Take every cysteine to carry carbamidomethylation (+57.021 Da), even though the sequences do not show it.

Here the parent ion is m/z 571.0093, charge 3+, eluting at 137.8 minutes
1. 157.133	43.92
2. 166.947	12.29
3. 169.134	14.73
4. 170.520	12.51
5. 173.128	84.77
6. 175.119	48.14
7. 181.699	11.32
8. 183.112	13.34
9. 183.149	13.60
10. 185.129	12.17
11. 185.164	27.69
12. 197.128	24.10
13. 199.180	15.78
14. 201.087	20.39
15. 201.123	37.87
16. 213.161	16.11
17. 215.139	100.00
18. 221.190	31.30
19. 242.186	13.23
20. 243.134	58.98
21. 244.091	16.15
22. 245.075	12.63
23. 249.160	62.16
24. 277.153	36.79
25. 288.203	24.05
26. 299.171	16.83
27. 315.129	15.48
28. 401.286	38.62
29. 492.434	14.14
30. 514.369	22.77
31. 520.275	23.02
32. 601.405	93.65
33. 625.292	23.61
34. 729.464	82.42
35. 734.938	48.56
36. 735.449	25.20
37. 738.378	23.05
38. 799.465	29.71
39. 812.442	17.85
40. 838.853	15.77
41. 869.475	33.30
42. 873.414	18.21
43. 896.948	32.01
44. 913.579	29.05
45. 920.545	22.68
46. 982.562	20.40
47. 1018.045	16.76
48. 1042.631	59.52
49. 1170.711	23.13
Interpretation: IENALKEAIQSLLLR, almost certain, 99%
Calculated monoisotopic mass: 1710.0040 Da
Error: +1.2 ppm
Share of listed intensity explained: 65%
Bond coverage: 12 of 14
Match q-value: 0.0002
Protein's organism: Aquifex aeolicus
Measured neutral mass: 1710.006 Da
What each peak is:
* 157.13 = AL-CO internal
* 173.13 = SL-CO internal
* 175.12 = y1
* 183.11 = SL-H2O internal
* 185.13 = AL internal
* 201.09 = EA internal
* 201.12 = SL internal
* 215.14 = a2
* 242.19 = LK internal
* 243.13 = b2
* 244.09 = EN internal
* 288.20 = y2
* 299.17 = NAL internal
* 315.13 = ENA internal
* 401.29 = y3
* 514.37 = y4
* 601.41 = y5
* 729.46 = y6
* 734.94 = y13++
* 799.47 = y14++
* 869.48 = b8
* 913.58 = y8
* 982.56 = b9
* 1042.63 = y9
* 1170.71 = y10

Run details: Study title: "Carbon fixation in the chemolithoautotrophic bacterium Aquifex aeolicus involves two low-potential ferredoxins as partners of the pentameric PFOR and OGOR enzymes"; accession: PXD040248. In terms of species, the sample is from Aquifex aeolicus. Digestion protease: trypsin. Spectra from Q Exactive, fragmentation method HCD.